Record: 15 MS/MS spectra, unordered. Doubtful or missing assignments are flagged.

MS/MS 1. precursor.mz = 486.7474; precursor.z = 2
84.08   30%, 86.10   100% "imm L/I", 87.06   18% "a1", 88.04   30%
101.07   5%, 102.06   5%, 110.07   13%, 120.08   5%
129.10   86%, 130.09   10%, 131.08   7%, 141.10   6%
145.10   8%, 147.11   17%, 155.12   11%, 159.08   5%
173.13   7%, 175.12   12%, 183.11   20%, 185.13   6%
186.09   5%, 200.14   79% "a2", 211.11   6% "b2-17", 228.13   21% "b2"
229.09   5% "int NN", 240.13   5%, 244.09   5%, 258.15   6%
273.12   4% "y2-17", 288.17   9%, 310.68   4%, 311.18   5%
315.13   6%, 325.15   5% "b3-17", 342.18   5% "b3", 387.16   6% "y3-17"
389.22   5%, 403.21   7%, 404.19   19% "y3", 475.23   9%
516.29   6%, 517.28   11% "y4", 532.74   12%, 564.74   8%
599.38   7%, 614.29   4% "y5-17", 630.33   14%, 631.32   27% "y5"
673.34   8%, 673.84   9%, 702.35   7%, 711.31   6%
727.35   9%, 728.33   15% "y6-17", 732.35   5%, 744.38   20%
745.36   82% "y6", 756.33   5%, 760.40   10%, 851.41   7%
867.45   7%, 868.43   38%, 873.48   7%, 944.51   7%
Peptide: NLNNINRN(deam) (95%)
Monoisotopic mass: 971.4785 Da
Precursor error: +1.8 ppm

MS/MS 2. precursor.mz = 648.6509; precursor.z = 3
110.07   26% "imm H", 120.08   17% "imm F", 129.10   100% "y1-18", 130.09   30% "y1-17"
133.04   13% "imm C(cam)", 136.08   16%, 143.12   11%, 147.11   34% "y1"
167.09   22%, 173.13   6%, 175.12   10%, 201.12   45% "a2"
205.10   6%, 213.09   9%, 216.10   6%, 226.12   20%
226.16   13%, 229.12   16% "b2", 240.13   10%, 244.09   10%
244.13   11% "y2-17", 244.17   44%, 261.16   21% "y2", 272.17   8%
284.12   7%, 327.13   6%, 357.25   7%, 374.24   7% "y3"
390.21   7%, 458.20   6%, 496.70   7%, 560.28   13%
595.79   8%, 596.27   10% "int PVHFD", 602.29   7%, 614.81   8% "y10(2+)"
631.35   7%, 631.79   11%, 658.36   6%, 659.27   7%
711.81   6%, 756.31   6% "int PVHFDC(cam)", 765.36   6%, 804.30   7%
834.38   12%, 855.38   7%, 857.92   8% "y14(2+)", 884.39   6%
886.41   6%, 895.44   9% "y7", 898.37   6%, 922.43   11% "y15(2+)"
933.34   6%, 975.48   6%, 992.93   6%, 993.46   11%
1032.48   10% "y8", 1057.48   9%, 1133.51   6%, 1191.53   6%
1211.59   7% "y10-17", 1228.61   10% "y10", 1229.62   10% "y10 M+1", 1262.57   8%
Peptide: VENEDKPVHFDC(cam)VINK at M+1 (99%)
Monoisotopic mass: 1941.9255 Da

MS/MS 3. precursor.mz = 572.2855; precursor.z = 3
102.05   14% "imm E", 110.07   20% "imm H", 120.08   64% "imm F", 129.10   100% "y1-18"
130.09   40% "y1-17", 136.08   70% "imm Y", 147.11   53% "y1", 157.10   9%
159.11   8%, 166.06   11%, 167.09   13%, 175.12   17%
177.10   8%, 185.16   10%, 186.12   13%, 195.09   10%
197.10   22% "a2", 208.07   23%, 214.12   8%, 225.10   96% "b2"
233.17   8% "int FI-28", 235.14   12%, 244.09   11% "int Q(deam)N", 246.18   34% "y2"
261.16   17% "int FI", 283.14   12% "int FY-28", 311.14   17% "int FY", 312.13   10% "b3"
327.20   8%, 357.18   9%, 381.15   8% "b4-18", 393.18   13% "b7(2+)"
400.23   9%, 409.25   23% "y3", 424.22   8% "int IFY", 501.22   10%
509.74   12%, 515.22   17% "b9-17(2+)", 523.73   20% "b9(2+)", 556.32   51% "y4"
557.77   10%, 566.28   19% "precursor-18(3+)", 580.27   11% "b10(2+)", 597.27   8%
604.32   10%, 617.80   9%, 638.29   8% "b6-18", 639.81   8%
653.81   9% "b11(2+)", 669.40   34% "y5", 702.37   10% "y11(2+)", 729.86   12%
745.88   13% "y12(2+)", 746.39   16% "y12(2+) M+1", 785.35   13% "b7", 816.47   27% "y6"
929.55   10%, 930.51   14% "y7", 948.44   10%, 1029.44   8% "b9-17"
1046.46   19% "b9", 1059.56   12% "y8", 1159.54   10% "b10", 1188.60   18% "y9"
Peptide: SHSSKEQ(deam)NFIFYVK (98%)
Monoisotopic mass: 1713.8362 Da
Precursor error: -0.9 ppm

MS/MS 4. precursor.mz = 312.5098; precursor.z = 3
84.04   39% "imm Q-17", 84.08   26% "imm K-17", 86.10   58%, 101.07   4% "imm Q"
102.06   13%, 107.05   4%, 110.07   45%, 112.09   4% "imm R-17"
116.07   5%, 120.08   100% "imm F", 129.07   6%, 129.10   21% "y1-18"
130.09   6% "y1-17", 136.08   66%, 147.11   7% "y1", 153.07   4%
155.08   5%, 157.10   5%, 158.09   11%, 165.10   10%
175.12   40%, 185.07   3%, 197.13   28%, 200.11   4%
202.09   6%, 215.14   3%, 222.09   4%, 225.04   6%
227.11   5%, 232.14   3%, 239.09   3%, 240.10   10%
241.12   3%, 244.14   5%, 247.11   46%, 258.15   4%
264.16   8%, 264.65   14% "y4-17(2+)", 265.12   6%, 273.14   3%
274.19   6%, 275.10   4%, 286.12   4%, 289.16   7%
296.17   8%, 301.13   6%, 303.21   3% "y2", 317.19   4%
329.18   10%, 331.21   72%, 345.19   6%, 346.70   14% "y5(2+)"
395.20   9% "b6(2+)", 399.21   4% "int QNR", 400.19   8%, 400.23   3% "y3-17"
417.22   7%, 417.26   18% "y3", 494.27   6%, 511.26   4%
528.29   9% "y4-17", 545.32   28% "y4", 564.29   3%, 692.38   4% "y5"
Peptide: KN(deam)FQNRK (90%)
Monoisotopic mass: 934.4985 Da
Precursor error: +9.7 ppm

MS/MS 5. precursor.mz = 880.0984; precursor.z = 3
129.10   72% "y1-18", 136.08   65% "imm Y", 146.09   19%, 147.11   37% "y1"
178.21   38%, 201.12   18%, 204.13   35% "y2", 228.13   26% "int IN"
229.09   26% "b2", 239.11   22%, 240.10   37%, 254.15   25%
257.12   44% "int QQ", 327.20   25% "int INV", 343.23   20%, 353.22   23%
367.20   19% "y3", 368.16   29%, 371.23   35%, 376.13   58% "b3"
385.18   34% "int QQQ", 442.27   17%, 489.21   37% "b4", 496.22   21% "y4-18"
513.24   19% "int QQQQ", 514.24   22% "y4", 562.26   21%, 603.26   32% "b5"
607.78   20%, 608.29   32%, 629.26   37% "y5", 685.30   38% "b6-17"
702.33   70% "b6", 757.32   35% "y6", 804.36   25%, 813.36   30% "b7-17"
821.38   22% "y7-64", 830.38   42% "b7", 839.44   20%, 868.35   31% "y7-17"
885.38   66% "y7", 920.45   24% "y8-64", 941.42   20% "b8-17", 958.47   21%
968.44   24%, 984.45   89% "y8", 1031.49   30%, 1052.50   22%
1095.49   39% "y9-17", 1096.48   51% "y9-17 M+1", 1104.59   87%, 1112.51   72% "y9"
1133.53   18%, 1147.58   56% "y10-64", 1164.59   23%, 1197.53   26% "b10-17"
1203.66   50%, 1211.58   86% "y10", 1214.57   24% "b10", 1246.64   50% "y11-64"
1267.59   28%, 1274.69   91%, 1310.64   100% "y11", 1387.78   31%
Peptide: NNM(ox)INVQQQQIVVQVQQDM(ox)YGK at M+1 (99%)
Monoisotopic mass: 2636.2687 Da

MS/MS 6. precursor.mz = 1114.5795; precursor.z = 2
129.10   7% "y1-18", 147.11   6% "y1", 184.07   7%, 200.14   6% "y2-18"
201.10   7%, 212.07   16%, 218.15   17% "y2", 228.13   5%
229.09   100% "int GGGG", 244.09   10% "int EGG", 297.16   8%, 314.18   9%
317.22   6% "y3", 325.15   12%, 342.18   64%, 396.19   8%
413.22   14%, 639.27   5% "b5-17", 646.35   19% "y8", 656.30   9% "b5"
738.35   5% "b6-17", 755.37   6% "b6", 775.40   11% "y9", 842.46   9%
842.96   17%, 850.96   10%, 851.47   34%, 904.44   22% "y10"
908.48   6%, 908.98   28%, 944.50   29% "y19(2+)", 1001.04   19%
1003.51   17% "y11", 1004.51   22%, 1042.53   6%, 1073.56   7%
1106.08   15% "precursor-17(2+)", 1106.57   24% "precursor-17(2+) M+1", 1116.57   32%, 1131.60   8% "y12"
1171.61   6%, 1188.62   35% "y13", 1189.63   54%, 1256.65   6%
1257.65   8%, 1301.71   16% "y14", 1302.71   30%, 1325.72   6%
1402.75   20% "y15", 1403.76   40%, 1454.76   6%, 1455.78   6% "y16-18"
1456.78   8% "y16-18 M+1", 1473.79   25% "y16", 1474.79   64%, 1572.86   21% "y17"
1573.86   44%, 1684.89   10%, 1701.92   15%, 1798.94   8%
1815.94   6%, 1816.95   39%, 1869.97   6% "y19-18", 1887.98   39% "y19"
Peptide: (ac)-NIAWQ(deam)VATLGKVEEGGGGTVAK (70%); else (ac)-N(deam)IAWQVATLGKVEEGGGGTVAK (25%)

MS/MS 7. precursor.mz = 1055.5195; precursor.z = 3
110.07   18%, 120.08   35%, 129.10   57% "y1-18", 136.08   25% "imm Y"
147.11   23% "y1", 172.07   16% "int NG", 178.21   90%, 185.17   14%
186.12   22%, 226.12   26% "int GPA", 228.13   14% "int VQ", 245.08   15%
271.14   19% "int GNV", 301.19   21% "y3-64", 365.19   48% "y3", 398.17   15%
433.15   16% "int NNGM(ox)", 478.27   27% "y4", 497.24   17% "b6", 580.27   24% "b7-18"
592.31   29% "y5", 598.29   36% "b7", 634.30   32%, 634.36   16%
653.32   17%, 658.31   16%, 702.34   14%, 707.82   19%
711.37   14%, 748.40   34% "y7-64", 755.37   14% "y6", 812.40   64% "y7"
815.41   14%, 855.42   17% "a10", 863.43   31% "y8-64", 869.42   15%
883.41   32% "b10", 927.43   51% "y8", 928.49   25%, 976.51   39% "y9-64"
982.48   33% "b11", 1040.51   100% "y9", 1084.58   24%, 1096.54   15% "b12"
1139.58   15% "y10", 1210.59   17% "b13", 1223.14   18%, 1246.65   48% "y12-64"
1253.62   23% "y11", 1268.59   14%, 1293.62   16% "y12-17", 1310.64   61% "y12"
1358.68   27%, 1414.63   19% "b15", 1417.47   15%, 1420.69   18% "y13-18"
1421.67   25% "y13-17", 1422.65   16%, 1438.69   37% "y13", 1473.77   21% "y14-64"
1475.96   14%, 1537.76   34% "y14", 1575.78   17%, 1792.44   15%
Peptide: GDVGPATGDIVNNGM(ox)VLVQGNVLDGYNIM(ox)AK at M+1 (99%)
Monoisotopic mass: 3162.5326 Da

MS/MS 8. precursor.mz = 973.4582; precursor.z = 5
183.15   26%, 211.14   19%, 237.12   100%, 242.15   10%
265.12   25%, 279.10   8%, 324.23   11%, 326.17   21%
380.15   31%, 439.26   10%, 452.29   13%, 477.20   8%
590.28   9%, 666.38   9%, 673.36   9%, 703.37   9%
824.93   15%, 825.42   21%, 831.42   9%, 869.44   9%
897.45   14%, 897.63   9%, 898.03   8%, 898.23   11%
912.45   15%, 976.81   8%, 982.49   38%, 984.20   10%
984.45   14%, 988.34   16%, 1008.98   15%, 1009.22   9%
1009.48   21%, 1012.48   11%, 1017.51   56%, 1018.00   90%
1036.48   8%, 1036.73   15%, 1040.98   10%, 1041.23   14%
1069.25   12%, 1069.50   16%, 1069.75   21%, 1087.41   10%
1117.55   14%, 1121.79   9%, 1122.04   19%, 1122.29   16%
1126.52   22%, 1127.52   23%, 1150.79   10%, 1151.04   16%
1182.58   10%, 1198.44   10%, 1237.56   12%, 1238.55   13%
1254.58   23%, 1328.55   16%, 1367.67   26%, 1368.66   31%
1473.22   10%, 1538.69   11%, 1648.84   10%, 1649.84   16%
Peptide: unidentified

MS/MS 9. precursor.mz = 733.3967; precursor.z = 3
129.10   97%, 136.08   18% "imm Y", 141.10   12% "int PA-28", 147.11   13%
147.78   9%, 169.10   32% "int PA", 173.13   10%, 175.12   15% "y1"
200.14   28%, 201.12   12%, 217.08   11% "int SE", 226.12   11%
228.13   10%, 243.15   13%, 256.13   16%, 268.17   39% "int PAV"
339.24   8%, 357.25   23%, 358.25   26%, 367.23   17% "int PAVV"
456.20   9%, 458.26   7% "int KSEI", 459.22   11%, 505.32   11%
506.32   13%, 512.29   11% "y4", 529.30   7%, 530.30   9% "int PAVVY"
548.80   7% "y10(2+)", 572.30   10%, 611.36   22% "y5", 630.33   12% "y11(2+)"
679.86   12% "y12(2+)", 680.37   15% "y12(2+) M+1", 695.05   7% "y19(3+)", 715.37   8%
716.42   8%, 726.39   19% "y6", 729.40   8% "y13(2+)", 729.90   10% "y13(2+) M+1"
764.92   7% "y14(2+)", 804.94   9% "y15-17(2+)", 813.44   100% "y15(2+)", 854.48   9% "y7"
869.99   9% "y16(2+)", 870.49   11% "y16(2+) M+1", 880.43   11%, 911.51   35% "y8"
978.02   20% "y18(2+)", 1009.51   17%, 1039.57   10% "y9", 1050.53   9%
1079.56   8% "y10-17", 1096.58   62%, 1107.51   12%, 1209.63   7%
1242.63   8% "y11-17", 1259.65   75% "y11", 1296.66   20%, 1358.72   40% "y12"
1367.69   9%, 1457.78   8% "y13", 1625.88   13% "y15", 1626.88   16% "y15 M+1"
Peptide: (ac)-AKSEIPAVVYGQGKDVSHLR at M+2 (99%)
Monoisotopic mass: 2195.1699 Da

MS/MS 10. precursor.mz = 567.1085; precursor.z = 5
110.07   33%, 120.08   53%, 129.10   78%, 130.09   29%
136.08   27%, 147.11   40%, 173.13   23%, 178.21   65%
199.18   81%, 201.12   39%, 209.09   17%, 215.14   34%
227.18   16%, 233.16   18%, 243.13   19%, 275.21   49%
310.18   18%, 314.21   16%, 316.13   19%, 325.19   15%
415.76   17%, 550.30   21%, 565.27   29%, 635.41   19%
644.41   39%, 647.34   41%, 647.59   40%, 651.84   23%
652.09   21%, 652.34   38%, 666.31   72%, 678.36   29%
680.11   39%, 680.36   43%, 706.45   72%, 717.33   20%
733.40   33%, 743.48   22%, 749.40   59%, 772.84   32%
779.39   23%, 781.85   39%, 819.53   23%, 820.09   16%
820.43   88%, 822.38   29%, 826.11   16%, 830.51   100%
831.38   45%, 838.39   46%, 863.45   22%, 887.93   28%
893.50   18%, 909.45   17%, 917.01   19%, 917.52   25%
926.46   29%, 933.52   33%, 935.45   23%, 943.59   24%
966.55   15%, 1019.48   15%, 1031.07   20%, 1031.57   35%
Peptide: no reliable match

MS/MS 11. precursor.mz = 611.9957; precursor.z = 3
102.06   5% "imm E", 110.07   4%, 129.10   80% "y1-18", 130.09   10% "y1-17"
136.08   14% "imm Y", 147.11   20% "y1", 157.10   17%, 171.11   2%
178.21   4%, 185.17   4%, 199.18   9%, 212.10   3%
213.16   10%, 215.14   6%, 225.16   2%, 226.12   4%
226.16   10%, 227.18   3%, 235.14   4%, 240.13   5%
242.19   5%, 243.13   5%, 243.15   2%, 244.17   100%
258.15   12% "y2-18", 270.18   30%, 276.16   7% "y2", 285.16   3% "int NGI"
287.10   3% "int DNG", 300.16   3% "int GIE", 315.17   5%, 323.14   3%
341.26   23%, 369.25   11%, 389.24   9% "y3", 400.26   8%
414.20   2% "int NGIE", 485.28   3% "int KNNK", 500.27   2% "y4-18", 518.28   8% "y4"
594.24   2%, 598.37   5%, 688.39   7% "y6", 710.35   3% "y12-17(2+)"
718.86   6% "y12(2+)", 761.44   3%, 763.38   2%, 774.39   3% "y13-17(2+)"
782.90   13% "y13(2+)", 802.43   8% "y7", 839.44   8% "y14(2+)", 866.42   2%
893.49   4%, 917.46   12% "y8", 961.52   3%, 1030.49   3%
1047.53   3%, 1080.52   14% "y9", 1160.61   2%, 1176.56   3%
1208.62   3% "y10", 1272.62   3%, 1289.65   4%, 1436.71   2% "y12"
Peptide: (ac)-ILKNNKYDNGIEIEK at M+1 (99%)
Monoisotopic mass: 1831.9680 Da

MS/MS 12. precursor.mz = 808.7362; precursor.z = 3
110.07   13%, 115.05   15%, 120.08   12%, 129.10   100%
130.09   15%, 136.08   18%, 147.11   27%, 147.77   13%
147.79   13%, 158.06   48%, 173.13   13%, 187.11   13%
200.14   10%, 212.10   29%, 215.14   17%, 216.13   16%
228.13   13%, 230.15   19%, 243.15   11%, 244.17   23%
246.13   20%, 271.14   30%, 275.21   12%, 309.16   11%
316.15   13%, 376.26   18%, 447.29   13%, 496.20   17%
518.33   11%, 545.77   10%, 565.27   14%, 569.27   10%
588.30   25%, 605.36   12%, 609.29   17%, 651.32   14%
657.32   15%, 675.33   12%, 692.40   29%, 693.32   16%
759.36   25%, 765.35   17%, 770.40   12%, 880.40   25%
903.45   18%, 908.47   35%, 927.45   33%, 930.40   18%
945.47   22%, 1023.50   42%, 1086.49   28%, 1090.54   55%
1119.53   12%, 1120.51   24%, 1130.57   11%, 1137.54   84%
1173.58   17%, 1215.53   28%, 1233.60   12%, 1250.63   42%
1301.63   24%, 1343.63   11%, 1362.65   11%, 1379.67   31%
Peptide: unidentified

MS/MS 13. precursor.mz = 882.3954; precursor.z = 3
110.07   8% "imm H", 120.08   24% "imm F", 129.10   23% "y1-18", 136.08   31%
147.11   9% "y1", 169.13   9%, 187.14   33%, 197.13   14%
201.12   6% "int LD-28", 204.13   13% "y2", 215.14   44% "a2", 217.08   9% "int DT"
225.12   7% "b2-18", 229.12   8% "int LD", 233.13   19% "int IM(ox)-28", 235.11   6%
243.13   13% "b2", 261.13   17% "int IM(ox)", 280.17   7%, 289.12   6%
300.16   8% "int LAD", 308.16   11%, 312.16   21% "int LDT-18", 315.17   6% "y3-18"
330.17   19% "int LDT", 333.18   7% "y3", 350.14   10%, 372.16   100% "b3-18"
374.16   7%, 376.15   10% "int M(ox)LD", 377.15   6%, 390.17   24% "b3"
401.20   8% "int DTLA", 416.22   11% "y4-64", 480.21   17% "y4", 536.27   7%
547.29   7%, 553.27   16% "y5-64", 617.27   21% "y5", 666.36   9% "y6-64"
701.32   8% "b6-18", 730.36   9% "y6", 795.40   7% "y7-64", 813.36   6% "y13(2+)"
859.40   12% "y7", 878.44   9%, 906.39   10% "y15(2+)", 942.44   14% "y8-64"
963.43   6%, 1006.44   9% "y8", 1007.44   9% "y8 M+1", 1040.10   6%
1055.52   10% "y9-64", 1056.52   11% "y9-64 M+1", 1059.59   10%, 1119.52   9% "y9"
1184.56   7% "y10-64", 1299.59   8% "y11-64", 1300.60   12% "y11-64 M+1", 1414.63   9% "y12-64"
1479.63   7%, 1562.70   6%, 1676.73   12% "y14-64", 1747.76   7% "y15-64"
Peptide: EIM(ox)LDTLADFN(deam)DELM(ox)ELHM(ox)EGK at M+2 (80%); else EIM(ox)LDTLADFNDELM(ox)ELHM(ox)EGK at M+3 (20%)

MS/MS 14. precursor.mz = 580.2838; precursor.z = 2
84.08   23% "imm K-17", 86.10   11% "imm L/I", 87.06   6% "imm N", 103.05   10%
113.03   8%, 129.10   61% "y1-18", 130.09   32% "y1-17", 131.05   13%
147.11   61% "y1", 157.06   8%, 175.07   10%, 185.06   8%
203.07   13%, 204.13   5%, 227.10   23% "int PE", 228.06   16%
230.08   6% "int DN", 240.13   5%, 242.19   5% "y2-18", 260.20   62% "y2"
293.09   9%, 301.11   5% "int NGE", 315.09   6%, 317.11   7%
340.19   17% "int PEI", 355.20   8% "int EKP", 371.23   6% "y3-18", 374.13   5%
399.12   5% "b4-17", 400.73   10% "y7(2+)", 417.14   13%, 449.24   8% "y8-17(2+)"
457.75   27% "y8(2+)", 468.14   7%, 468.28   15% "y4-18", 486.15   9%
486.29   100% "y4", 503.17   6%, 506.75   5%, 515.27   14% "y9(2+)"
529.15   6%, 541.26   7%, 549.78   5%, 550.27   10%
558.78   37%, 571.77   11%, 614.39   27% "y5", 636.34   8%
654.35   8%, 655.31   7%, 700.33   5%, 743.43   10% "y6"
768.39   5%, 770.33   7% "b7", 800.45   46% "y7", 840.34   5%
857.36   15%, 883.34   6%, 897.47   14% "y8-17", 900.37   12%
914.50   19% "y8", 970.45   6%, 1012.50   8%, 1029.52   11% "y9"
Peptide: (ac)-SDNGEKPEIK at M+1 (90%)
Monoisotopic mass: 1157.5564 Da

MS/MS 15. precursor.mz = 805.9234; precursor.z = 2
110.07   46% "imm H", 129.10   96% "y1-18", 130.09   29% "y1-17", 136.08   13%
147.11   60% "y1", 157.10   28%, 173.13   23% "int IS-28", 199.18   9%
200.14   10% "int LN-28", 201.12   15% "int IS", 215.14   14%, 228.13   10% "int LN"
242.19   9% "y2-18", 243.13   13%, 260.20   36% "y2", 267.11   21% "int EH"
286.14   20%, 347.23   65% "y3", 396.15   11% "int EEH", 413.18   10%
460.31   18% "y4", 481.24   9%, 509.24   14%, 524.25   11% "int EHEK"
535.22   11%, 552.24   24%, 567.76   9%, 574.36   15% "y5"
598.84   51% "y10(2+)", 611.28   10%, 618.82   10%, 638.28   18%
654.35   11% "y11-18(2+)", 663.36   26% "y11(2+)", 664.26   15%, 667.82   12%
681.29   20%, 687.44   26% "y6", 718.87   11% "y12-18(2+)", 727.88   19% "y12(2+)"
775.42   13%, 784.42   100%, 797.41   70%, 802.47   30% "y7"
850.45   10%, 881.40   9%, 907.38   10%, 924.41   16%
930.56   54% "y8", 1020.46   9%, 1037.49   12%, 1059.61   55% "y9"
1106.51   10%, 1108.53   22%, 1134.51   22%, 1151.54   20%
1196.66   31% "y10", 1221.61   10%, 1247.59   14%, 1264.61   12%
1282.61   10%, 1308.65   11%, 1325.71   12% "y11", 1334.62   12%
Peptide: (ac)-LEEHEKDLNISLK at M+1 (90%)
Monoisotopic mass: 1608.8359 Da

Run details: Source organism: Borreliella burgdorferi.